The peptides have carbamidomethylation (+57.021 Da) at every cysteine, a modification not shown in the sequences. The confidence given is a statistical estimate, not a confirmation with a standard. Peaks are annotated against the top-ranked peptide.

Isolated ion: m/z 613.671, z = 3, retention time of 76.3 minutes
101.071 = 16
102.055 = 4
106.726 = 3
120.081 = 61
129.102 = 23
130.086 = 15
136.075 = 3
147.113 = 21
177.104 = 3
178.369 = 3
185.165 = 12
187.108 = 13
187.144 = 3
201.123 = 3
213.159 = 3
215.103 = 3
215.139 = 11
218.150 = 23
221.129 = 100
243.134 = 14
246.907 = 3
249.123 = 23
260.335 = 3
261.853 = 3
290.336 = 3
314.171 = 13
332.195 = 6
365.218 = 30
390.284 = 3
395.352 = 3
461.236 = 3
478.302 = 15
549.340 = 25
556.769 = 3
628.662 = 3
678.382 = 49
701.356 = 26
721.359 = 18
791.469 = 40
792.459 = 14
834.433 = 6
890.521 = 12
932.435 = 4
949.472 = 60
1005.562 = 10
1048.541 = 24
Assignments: 147.113: y1 +K | 218.150: y2 +A | 365.218: y3 +F | 478.302: y4 +L | 549.340: y5 +A | 678.382: y6 +E | 791.469: y7 +L | 1005.562: y9 +DV | 249.123: b2 +TF | 721.359: b6 | 949.472: b8 +LD | 1048.541: b9 +V | 129.102: y1-H2O | 130.086: y1-NH3 | 201.123: y2-NH3 | 221.129: a2 | 185.165: int(VL-CO) | 187.108: int(DV-CO) | 213.159: int(VL) | 215.103: int(DV) | 215.139: int(LE-CO) | 243.134: int(LE) | 314.171: int(LEA) | 332.195: int(ALF) | 461.236: int(EALF) | 101.071: immonium Q | 102.055: immonium E | 120.081: immonium F
Candidate: TFTRSQLDVLEALFAK (99%)
Modified residues: none | Molecular formula: C84H135N21O25 | Theoretical neutral mass: 1837.9938 Da | Bond coverage: 11 of 15 | From protein: Homeobox protein OTX1 (OTX1, P32242) | Protein positions: 44-59 | Species: Homo sapiens

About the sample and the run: The sample analysed here came from Homo sapiens. The sample: material: cells; method: Q Exactive LC-MS/MS. Fragmentation used: HCD.